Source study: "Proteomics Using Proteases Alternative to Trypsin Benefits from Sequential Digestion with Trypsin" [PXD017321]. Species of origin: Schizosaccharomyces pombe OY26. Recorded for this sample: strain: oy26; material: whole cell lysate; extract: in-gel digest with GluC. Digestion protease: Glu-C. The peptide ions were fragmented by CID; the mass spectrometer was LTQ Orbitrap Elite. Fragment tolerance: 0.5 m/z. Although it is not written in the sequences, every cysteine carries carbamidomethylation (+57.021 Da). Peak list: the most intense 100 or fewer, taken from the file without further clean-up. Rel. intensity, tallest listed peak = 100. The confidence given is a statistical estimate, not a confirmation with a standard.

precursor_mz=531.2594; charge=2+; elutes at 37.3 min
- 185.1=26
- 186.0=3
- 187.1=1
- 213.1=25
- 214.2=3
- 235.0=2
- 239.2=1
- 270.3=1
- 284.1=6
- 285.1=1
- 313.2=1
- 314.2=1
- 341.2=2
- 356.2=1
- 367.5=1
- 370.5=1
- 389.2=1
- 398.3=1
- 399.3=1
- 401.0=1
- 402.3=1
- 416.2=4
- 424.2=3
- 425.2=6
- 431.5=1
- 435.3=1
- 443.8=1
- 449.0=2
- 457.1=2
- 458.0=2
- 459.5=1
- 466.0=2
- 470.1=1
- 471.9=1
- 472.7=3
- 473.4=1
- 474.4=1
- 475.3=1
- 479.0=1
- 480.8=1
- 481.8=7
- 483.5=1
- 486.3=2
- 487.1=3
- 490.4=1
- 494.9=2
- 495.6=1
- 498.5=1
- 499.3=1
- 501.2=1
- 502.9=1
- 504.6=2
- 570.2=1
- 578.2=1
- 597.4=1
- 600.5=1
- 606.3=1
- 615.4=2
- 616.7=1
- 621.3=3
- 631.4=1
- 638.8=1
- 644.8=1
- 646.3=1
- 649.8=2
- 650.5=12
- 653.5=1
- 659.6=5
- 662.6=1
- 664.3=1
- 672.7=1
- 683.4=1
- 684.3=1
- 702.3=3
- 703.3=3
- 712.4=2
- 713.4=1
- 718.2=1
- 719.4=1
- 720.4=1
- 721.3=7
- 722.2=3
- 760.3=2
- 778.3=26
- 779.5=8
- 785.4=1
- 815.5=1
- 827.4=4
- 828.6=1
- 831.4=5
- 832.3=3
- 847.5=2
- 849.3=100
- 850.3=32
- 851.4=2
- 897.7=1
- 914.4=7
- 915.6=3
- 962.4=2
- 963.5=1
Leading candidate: VLAGGKADDSE (99%)
Modified residues: none
Calculated mass: 1060.5037 Da
Error: +0.5 ppm
Matched intensity: 69%
Bonds covered: 7 of 10
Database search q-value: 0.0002
From protein: Probable delta-1-pyrroline-5-carboxylate dehydrogenase (SPBC24C6.04, O74766)
Species: Schizosaccharomyces pombe
Precursor neutral mass: 1060.504 Da
Residues whose order the peaks leave open: G5-D8
What each peak is: 235.0 is y2, 721.3 is y7, 778.3 is y8, 849.3 is y9, 425.2 is y9^2+, 962.4 is y10, 481.8 is y10^2+, 213.1 is b2, 284.1 is b3, 712.4 is b8, 827.4 is b9, 914.4 is b10, 760.3 is y8-H2O, 831.4 is y9-H2O, 185.1 is a2, 713.4 is b8 isotope, 722.2 is y7 isotope, 779.5 is y8 isotope, 850.3 is y9 isotope, 915.6 is b10 isotope, 963.5 is y10 isotope